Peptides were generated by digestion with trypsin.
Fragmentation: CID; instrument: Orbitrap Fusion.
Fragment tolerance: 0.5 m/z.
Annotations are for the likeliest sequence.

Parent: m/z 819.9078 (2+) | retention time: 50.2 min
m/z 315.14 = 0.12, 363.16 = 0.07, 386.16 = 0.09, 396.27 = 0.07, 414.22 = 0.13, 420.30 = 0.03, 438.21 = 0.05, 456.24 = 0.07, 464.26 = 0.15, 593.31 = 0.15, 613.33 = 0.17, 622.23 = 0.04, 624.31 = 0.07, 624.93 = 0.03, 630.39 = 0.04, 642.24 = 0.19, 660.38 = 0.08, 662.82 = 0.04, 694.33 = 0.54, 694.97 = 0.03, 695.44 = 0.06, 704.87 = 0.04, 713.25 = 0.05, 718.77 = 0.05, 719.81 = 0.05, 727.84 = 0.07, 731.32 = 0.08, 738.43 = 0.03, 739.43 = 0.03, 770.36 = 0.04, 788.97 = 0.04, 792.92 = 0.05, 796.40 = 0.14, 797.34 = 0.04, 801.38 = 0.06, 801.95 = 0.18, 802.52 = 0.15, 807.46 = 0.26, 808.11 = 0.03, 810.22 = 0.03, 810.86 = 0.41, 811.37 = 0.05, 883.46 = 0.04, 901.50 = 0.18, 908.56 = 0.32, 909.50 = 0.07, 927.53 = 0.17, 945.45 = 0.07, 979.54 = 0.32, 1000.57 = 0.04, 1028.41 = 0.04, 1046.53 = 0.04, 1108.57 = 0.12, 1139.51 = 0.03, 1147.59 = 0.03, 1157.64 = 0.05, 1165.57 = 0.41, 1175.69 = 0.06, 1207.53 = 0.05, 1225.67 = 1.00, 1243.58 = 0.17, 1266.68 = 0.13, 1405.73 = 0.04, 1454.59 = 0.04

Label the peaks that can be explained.
y3 +TSR: 363.16
y4 +T: 464.26
y5 +E: 593.31
y6 +T: 694.33
y7 +L: 807.46
y8 +T: 908.56
y9 +A: 979.54
y10 +E: 1108.57
y11 +G: 1165.57
y12 +T: 1266.68
y14++ +ST: 727.84
b7: 660.38
b8 +A: 731.32
b10 +TL: 945.45
b11 +T: 1046.53
b12 +E: 1175.69
b5-H2O: 456.24
b7-H2O: 642.24
b10-H2O: 927.53
b12-H2O: 1157.64
p-H2O++: 810.86
y8 13C: 909.50

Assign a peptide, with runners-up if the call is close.
LASTTGEATLTETTSR
Estimated confidence: 99%

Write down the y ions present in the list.
y3, y4, y5, y6, y7, y8, y9, y10, y11, y12 and y14.

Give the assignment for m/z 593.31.
The ion y5 accounts for m/z 593.31: the last 5 residues (ETTSR), charge 1+.

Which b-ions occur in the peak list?
b7, b8, b10, b11 and b12.